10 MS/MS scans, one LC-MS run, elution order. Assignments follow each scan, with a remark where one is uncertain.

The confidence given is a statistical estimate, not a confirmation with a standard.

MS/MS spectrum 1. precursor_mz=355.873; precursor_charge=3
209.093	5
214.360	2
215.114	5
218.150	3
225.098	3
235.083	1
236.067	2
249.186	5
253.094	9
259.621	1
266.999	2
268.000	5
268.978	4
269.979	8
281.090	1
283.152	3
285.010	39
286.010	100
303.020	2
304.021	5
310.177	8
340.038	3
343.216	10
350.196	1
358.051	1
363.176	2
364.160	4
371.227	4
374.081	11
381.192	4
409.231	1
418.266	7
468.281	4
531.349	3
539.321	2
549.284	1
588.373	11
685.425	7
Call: KDHPGLK[+72.0211]AK (85%)
Theoretical neutral mass: 1064.5978 Da
Measured neutral mass: 1064.597 Da
Stretches of unproven order: K1-H3, A8-K9
Peak identities:
m/z 588.373: y5
m/z 343.216: y6²⁺
m/z 685.425: y6
m/z 418.266: y3
m/z 364.160: b3-NH3
m/z 381.192: b3
m/z 218.150: y2
m/z 531.349: y4
m/z 363.176: b3-H2O
m/z 350.196: precursor-NH3³⁺
m/z 259.621: b5-NH3²⁺

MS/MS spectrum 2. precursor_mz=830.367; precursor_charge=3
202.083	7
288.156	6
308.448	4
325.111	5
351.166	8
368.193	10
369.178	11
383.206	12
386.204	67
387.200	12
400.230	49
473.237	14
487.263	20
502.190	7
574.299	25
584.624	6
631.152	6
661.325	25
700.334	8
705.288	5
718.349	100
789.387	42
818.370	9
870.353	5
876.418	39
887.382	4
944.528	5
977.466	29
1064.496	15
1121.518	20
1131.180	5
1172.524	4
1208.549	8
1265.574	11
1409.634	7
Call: NAK[+72.0211]SSGNSSSSGSGSGSTSAGSSSPGAR isolated at M+1 (90%)
Theoretical neutral mass: 2487.0706 Da
Measured neutral mass: 2488.079 Da (M+1 peak)
Stretches of unproven order: N1-K3, S5-S8, G12-S13, P25-R28
Peak identities:
m/z 718.349: y8
m/z 386.204: b3
m/z 400.230: y4
m/z 789.387: y9
m/z 876.418: y10
m/z 977.466: y11
m/z 661.325: y7
m/z 574.299: y6
m/z 1121.518: y13
m/z 487.263: y5
m/z 1064.496: y12
m/z 473.237: b4
m/z 383.206: y4-NH3
m/z 1265.574: y15
m/z 369.178: b3-NH3
m/z 368.193: b3-H2O
m/z 818.370: b8
m/z 1208.549: y14
m/z 351.166: y8-NH3²⁺
m/z 700.334: y8-H2O
m/z 1409.634: y17
m/z 202.083: internal NS
m/z 288.156: internal K[+72.0211]S
m/z 887.382: b9-H2O

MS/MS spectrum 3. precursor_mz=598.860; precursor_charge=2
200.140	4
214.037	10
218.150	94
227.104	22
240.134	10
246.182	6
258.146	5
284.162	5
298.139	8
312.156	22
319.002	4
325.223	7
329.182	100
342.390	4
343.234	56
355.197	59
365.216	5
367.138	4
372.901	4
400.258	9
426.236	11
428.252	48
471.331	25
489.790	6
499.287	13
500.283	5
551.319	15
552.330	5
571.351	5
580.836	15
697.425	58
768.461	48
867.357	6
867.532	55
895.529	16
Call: K[+72.0211]QVAPEKPVK isolated at M+1 (90%)
Theoretical neutral mass: 1194.6972 Da
Measured neutral mass: 1195.705 Da (M+1 peak)
Stretches of unproven order: K1-Q2, P5-E6, V9-K10
Peak identities:
m/z 329.182: b2
m/z 355.197: internal PEK
m/z 697.425: y6
m/z 343.234: y3
m/z 867.532: y8
m/z 768.461: y7
m/z 428.252: b3
m/z 471.331: y4
m/z 312.156: b2-NH3
m/z 227.104: internal PE
m/z 551.319: internal PEKPV
m/z 499.287: b4
m/z 426.236: internal APEK
m/z 240.134: internal EK-H2O
m/z 400.258: a3
m/z 298.139: internal APE
m/z 325.223: y3-H2O
m/z 489.790: y9-NH3²⁺
m/z 246.182: y2
m/z 258.146: internal EK

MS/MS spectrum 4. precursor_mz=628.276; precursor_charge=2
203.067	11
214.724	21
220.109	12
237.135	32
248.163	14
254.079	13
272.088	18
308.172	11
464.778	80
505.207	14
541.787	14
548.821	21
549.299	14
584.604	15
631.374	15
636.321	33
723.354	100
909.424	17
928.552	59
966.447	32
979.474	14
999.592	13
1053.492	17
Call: DSSGWSSSK[+72.0211]DK (85%)
Theoretical neutral mass: 1254.5364 Da
Measured neutral mass: 1254.537 Da
Stretches of unproven order: D1-S2, S8-K11
Peak identities:
m/z 723.354: y6
m/z 636.321: y5
m/z 966.447: y8
m/z 272.088: b3-H2O
m/z 909.424: y7
m/z 1053.492: y9
m/z 549.299: y4
m/z 203.067: b2

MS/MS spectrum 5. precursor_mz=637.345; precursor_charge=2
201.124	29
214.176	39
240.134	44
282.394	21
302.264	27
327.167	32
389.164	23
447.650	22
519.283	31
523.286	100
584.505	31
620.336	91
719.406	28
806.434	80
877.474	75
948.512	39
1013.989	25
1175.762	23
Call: LDPAASVTGSK[+72.0211]R (75%)
Measured neutral mass: 1272.675 Da
Peak identities:
m/z 523.286: y10²⁺
m/z 620.336: y5
m/z 806.434: y7
m/z 877.474: y8
m/z 240.134: internal PAA
m/z 948.512: y9
m/z 327.167: internal PAAS
m/z 519.283: y4
m/z 201.124: a2
m/z 719.406: y6

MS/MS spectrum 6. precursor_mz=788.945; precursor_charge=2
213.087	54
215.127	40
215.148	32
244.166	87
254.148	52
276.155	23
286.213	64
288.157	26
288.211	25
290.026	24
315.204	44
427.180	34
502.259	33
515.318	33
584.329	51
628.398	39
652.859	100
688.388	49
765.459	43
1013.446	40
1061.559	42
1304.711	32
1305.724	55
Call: VTAPDVDLHLK[+72.0211]APK isolated at M+1 (85%)
Theoretical neutral mass: 1574.8668 Da
Measured neutral mass: 1575.875 Da (M+1 peak)
Stretches of unproven order: V1-T2, P4-L8, P13-K14
Peak identities:
m/z 652.859: y11²⁺
m/z 244.166: y2
m/z 1305.724: y11 M+1
m/z 213.087: internal PD
m/z 254.148: b3-H2O
m/z 688.388: y12²⁺
m/z 315.204: y3
m/z 765.459: y6
m/z 1061.559: b10
m/z 628.398: y5
m/z 427.180: internal PDVD
m/z 515.318: y4
m/z 1304.711: y11

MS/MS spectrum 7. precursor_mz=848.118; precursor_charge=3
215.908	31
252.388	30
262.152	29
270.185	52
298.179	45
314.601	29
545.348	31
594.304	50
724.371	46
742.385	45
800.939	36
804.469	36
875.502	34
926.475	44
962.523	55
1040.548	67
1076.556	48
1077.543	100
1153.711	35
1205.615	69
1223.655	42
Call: GVLHTFSPSPK[+72.0211]LQN[+0.9840]SASATALVSR isolated at M+1 (40%)
Measured neutral mass: 2541.332 Da (M+1 peak)
Peak identities:
m/z 1077.543: y11
m/z 1205.615: y12
m/z 962.523: y10
m/z 270.185: b3
m/z 594.304: y12-H2O²⁺
m/z 724.371: b7-H2O
m/z 298.179: internal PK[+72.0211]
m/z 742.385: b7
m/z 926.475: b9
m/z 1223.655: b11
m/z 804.469: y8
m/z 875.502: y9
m/z 545.348: y5
m/z 262.152: y2

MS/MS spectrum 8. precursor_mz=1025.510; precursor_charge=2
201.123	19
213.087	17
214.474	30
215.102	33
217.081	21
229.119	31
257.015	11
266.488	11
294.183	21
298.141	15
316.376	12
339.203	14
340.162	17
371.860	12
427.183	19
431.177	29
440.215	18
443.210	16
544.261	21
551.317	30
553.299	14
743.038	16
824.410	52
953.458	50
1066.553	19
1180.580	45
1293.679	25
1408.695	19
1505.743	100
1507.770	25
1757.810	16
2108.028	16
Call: VDIDTPDINIEGSEGK[+72.0211]FK isolated at M+1 (90%)
Theoretical neutral mass: 2047.9950 Da
Measured neutral mass: 2049.005 Da (M+1 peak)
Stretches of unproven order: V1-D2, I3-D4, G12-E14, G15-K16, F17-K18
Peak identities:
m/z 1505.743: y13
m/z 824.410: y7
m/z 953.458: y8
m/z 1180.580: y10
m/z 215.102: b2
m/z 229.119: internal DI
m/z 551.317: y4
m/z 1293.679: y11
m/z 217.081: internal DT
m/z 544.261: b5
m/z 294.183: y2
m/z 201.123: internal DI-CO
m/z 1066.553: y9
m/z 1408.695: y12
m/z 440.215: internal PDIN
m/z 213.087: internal PD
m/z 443.210: b4
m/z 553.299: internal PDINI

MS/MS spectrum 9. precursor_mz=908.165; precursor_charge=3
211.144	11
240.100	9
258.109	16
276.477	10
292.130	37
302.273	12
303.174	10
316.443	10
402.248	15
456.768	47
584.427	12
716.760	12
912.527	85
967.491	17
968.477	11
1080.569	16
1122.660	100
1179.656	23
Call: K[+72.0211]LAQQYYLVYQEPIPTAQLVQR isolated at M+1 (40%)
Measured neutral mass: 2721.473 Da (M+1 peak)
Peak identities:
m/z 1122.660: y10
m/z 912.527: y8
m/z 456.768: y8²⁺
m/z 292.130: internal QY
m/z 1179.656: b9
m/z 967.491: b7
m/z 1080.569: b8
m/z 258.109: internal QE
m/z 402.248: y3
m/z 211.144: internal PI
m/z 303.174: y2
m/z 240.100: internal QE-H2O

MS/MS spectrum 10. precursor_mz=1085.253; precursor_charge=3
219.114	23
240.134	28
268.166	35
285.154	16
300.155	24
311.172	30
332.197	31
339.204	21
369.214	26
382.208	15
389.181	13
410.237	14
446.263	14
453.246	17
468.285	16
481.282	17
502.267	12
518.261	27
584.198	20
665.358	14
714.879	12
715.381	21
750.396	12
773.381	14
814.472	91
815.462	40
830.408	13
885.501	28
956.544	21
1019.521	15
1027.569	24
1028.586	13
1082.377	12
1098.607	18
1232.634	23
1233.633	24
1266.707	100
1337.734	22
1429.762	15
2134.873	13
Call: AFLADPSAFVAAAPVAAATTAAPAAAAAPAK[+72.0211]VEAK isolated at M+2 (40%)
Measured neutral mass: 3252.737 Da (M+2 peak)
Peak identities:
m/z 1266.707: y13
m/z 814.472: y7
m/z 268.166: internal APV
m/z 332.197: b3
m/z 311.172: internal AAAP
m/z 240.134: internal AAP
m/z 885.501: y8
m/z 518.261: b5
m/z 369.214: internal PAK[+72.0211]
m/z 300.155: internal LAD
m/z 1027.569: y10
m/z 1233.633: b13 M+1
m/z 219.114: b2
m/z 1232.634: b13
m/z 1337.734: y14
m/z 956.544: y9
m/z 339.204: internal AAPV
m/z 1098.607: y11
m/z 453.246: internal PAAAAA
m/z 285.154: internal AAAA
m/z 468.285: internal PAK[+72.0211]V
m/z 1019.521: b10
m/z 382.208: internal PAAAA
m/z 446.263: y4
m/z 773.381: b8
m/z 410.237: internal PVAAA
m/z 502.267: internal PSAFV

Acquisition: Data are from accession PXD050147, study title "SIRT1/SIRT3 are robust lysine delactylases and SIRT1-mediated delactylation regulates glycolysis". Source organism: Homo sapiens. The study asks whether the sirtuins SIRT1 and SIRT3 remove lysine lactylation (Kla) and which proteins they target. Proteins from wild-type, SIRT1 knockout and SIRT3 knockout HepG2 cells were digested, and lactylated or acetylated peptides were enriched with pan-specific antibodies and quantified. Recorded for this sample: strain: HepG2; material: cells; health: hepatoblastoma; genotype: SIRT1 knockout; extract: lysine lactylation peptide enrichment (pan anti-Kla). Proteins were proteolysed with trypsin. MS2 spectra: HCD, acquired on Q Exactive HF.